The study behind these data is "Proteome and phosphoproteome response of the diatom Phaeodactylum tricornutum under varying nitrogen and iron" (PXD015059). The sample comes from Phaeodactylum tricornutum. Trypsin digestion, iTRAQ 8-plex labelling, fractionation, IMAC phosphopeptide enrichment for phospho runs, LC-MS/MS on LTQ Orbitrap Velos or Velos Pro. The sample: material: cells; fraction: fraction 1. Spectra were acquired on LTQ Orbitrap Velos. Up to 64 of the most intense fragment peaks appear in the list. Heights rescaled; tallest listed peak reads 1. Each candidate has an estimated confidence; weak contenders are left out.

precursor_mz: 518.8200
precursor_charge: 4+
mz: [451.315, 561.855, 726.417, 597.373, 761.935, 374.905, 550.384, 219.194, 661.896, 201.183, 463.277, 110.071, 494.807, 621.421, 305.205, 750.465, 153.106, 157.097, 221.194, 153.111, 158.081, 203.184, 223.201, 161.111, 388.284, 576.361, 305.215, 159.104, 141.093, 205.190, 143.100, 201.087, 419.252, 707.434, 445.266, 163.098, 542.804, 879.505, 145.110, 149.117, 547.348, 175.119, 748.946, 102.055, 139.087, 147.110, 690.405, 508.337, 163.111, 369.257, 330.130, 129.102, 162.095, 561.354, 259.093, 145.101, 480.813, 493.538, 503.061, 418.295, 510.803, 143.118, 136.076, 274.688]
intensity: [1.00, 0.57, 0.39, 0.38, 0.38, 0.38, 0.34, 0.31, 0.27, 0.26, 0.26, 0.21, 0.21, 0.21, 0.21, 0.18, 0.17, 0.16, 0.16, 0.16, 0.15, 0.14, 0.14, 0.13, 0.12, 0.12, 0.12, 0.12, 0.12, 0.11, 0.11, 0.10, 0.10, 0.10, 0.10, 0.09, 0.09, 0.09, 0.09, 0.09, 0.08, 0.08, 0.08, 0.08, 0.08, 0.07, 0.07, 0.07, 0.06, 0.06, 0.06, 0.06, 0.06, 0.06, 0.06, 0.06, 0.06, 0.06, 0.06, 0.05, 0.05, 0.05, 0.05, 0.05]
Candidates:
#1 (itraq8)-ASINK(itraq8)AEEAVK(itraq8) (very high, 99%)
Calculated monoisotopic mass: 2071.2405 Da | Order taken from the database: A1-S2
Identified fragments:
  102.055 immonium E
  201.087 int. AE
  259.093 int. EE
  305.215 intact tag
  330.130 int. AEE
  445.266 b2-H2O
  451.315 y1
  463.277 b2
  547.348 int. NK(itraq8)
  550.384 y2
  561.855 b5^2+
  576.361 b3
  597.373 b6^2+
  621.421 y3
  661.896 b7^2+
  690.405 b4
  726.417 b8^2+
  748.946 y8^2+
  750.465 y4
  761.935 b9^2+
  879.505 y5